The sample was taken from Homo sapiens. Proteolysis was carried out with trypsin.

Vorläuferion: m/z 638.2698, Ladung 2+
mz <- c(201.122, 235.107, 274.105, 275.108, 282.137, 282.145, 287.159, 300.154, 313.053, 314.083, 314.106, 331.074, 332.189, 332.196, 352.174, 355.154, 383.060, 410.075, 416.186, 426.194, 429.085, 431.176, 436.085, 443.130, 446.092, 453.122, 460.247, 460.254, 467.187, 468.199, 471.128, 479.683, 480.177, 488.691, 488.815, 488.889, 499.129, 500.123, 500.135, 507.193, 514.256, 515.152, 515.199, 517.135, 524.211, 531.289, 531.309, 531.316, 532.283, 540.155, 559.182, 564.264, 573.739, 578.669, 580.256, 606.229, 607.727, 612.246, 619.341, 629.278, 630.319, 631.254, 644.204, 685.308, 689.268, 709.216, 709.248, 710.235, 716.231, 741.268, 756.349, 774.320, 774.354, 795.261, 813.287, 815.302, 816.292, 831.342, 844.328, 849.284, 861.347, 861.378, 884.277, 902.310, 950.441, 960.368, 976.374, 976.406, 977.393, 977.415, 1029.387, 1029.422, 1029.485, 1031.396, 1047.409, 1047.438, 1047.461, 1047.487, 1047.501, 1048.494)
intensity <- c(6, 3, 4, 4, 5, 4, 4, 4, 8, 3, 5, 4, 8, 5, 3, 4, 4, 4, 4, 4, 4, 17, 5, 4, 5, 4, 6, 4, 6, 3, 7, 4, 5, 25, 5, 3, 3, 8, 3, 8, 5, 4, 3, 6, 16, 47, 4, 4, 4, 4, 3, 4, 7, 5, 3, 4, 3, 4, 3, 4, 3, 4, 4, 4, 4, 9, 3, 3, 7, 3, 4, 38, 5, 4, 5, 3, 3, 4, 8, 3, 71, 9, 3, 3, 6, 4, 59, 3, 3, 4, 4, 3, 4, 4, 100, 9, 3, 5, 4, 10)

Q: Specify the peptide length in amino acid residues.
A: The peptide has 11 residues.

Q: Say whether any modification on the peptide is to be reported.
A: Yes, the peptide has phosphorylation on Y6.

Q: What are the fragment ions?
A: 332.196: y3+; 460.254: y4+; 531.289: y5+; 774.320: y6+; 861.347: y7+; 431.176: y7++; 976.374: y8+; 488.691: y8++; 1047.409: y9+; 524.211: y9++; 573.739: y10++; 300.154: b3+; 816.292: b7+; 514.256: y5-NH3+; 844.328: y7-NH3+; 479.683: y8-H2O++; 480.177: y8-NH3++; 1029.387: y9-H2O+; 515.199: y9-H2O++; 282.145: b3-H2O+; 201.122: a2+; 274.105: int. ADS; 443.130: int. Y(ph)AQ; 446.092: int. DSY(ph); 517.135: int. ADSY(ph)

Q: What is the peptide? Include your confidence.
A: EVADSY(ph)AQNAK
Chance of being right: 0.99

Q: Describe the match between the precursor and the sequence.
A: The calculated m/z comes out at 638.2663, for an error of +5.5 ppm.

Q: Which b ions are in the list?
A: b3 and b7.

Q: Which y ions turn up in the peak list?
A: y3, y4, y5, y6, y7, y8, y9 and y10.

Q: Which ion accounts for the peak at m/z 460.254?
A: The signal at m/z 460.254 is annotated y4+: the last 4 residues (QNAK), charge 1+.